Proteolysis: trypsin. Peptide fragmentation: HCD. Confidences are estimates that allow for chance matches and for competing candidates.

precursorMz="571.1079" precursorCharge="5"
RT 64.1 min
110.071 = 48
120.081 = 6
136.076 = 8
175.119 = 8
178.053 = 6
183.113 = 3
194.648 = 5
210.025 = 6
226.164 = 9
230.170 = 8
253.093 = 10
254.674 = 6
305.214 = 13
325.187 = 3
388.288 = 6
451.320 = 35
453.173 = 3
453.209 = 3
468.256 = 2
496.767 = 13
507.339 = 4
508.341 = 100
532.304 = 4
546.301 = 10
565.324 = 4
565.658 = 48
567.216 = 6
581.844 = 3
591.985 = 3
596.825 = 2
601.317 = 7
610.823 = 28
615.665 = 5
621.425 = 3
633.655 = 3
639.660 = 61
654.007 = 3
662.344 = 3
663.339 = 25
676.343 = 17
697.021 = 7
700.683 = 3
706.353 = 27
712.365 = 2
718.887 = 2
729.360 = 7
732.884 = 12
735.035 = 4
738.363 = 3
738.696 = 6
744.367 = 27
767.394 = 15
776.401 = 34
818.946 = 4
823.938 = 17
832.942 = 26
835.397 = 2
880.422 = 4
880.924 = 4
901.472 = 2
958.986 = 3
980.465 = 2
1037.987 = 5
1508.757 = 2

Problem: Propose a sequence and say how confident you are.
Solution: RGEK[+304.2071]C[+57.0215]GVEMLSLHDAENIGK[+304.2071], very strong

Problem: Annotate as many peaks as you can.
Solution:
110.07  immonium H
226.16  y_1²⁺
253.09  int HD
254.67  y_2²⁺
305.21  tag ion
451.32  y_1
453.17  int HDAE
453.21  int SLHD
468.26  b_5²⁺
496.77  b_6²⁺
508.34  y_2
546.30  b_7²⁺
601.32  b_13³⁺
610.82  b_8²⁺
621.43  y_3
639.66  b_14³⁺
663.34  b_15³⁺
676.34  b_9²⁺
706.35  b_16³⁺
732.88  b_10²⁺
744.37  b_17³⁺
767.39  b_11-H2O²⁺
776.40  b_11²⁺
823.94  b_12-H2O²⁺
832.94  b_12²⁺
901.47  b_13²⁺
958.99  b_14²⁺

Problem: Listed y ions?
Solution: y1, y2 and y3.

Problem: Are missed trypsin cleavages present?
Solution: Yes, 2: after R1 and K4.

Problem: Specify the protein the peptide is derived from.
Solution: Long-chain-fatty-acid--CoA ligase 5 (Acsl5, Q8JZR0, Mus musculus), residues 222 to 241.